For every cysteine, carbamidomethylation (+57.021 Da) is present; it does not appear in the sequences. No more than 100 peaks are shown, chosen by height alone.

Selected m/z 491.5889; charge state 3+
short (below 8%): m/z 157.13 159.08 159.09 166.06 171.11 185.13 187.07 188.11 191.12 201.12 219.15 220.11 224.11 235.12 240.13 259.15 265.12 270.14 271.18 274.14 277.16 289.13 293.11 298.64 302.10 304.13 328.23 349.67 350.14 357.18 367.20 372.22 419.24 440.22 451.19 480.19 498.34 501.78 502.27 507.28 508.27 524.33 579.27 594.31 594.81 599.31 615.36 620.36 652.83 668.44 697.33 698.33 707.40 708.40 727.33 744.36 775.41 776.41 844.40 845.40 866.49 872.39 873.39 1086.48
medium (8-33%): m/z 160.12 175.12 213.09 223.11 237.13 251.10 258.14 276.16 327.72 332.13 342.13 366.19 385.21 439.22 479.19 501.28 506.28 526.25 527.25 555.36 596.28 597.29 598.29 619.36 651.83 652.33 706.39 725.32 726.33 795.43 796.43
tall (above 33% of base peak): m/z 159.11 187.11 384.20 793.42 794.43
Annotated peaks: 175.12 is y1; 271.18 is y4^2; 327.72 is y5^2; 501.28 is y8^2; 594.31 is y10^2; 651.83 is y11^2; 171.11 is b2; 357.18 is b4; 524.33 is y4-NH3; 258.14 is a3; 259.15 is a3 13C; 328.23 is y5^2 13C; 501.78 is y8^2 13C; 594.81 is y10^2 13C; 652.33 is y11^2 13C; 652.83 is y11^2 13C2
What it could be:
  AVDADMTDIPIRR, probability 90%
Mass error: -0.3 ppm | Cleavages seen: 7 of 12 | Source protein: ABC transporter, permease protein (SPO1496, Q5LTB8) | Location: 531-543 | Order not shown by the fragments: A1-V2, M6-D8, P10-R12
Probable co-eluting peptide: FVHPDEFASYEK (3+), giving 276.16 is y2; 384.20 is b3; 439.22 is y3; 526.25 is y4; 596.28 is b5; 597.29 is y5; 725.32 is b6; 744.36 is y6; 872.39 is b7; 873.39 is y7

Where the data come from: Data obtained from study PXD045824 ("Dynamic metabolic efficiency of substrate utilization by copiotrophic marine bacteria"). Species listed for the study: Alteromonas macleodii and Ruegeria pomeroyi DSS-3. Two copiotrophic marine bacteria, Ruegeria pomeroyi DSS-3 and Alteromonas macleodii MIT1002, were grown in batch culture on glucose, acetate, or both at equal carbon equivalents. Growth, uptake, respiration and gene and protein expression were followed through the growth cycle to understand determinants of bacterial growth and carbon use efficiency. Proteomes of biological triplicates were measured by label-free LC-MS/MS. Protease for the digest: trypsin. The experiment used Orbitrap Fusion as its mass spectrometer.